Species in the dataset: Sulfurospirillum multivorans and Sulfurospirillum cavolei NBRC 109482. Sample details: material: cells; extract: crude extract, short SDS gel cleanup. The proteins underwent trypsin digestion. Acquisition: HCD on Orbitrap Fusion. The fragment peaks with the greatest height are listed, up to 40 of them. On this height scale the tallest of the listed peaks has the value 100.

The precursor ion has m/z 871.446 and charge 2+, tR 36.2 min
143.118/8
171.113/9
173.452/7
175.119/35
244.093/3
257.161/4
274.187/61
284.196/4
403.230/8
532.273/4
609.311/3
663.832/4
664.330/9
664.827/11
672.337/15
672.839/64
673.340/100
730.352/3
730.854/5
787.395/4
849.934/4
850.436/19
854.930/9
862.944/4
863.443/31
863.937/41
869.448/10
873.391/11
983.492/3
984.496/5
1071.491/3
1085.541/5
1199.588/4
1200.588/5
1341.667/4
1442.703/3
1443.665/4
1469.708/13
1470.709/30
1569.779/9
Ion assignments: y1 +R (175.12), y2 +V (274.19), y3 +E (403.23), y4 +E (532.27), y11++ (672.34), b2 +GL (171.11), b3 +L (284.20), y2-NH3 (257.16), y7-NH3 (869.45), y8-NH3 (983.49), a2 (143.12)
Putative peptide: GLLDQNTNPTREEVR, very high
Bond coverage: 7 of 14
Measured neutral mass: 1740.877 Da